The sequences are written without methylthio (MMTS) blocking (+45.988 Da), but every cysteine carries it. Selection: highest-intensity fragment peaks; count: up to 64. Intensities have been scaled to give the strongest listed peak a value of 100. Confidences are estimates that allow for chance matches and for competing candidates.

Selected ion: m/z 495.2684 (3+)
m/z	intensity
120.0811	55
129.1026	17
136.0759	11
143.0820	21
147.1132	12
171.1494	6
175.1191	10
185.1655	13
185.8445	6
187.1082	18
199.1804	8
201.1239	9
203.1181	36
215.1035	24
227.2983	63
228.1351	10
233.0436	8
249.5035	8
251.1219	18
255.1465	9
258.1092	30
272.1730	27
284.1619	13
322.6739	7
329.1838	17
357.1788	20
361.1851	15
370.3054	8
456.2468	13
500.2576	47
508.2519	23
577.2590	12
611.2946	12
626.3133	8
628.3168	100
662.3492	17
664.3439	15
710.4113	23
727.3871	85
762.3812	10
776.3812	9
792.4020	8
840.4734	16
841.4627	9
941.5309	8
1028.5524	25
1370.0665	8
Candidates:
1. AADVVSTIVQNNPR	99%
Mods: none
Elemental formula: C62H106N20O22
Monoisotopic mass: 1482.7791 Da
Matched intensity: 54%
Bonds covered: 10 of 13
Measured neutral mass: 1482.783 Da
Order not shown by the fragments: S6-T7
Assigned peaks: y1 +R (175.12) | y2 +P (272.17) | y4 +NN (500.26) | y5 +Q (628.32) | y6 +V (727.39) | y7 +I (840.47) | y9 +ST (1028.55) | b2 +AA (143.08) | b3 +D (258.11) | b4 +V (357.18) | b5 +V (456.25) | y2-NH3 (255.15) | y5-NH3 (611.29) | y12-H2O^2 (662.35) | b7-H2O (626.31) | a4 (329.18) | int(VS) (187.11) | int(DV) (215.10) | int(VQ) (228.14)

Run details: The biological material was derived from Arabidopsis thaliana. Recorded for this sample: strain: Col-0; material: seedlings, 7-day-old; extract: streptavidin pull-down of biotinylated proteins, on-bead trypsin digest. For digestion, trypsin was used. Mass spectrometer: Orbitrap Exploris 480. Fragmentation method: HCD.